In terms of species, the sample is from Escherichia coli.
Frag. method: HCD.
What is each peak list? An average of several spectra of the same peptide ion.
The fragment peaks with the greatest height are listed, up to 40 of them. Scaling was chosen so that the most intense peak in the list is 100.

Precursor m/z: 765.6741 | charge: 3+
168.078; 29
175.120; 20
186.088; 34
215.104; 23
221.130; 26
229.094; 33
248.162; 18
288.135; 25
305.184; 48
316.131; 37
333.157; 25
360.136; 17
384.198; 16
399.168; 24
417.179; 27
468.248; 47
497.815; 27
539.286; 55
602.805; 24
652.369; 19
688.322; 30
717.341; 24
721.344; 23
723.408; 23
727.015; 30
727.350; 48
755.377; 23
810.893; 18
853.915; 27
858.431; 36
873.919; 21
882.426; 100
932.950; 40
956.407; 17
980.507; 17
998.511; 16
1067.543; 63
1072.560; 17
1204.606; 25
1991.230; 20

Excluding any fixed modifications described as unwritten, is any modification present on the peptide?
Yes. Modification list: phosphorylation on S6.

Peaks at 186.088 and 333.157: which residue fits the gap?
The step is 147.069; phenylalanine (F) has residue mass 147.068 and matches it.

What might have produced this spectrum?
QGFTGS[Phospho]QGTFHSEQAIAYGTK
Match probability: 95%

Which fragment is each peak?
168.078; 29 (b2-H2O)
175.120; 20 (none)
186.088; 34 (b2)
215.104; 23 (none)
221.130; 26 (none)
229.094; 33 (none)
248.162; 18 (y2)
288.135; 25 (none)
305.184; 48 (y3)
316.131; 37 (b3-NH3)
333.157; 25 (b3)
360.136; 17 (none)
384.198; 16 (none)
399.168; 24 (none)
417.179; 27 (b4-NH3)
468.248; 47 (y4)
497.815; 27 (none)
539.286; 55 (y5)
602.805; 24 (y11^2)
652.369; 19 (y6)
688.322; 30 (none)
717.341; 24 (none)
721.344; 23 (none)
723.408; 23 (y7)
727.015; 30 (none)
727.350; 48 (none)
755.377; 23 (y14^2)
810.893; 18 (y15-NH3^2)
853.915; 27 (y16-H3PO4^2)
858.431; 36 (none)
873.919; 21 (none)
882.426; 100 (y17-H3PO4^2)
932.950; 40 (y18-H3PO4^2)
956.407; 17 (none)
980.507; 17 (y9)
998.511; 16 (none)
1067.543; 63 (y10)
1072.560; 17 (none)
1204.606; 25 (y11)
1991.230; 20 (none)

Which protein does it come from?
Succinate--CoA ligase [ADP-forming] subunit alpha (sucD, P0AGE9), residues 14 to 34.

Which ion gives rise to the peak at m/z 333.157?
m/z 333.157 is due to b3, that is, the first 3 residues (QGF), charge 1+.

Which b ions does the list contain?
b2 and b3.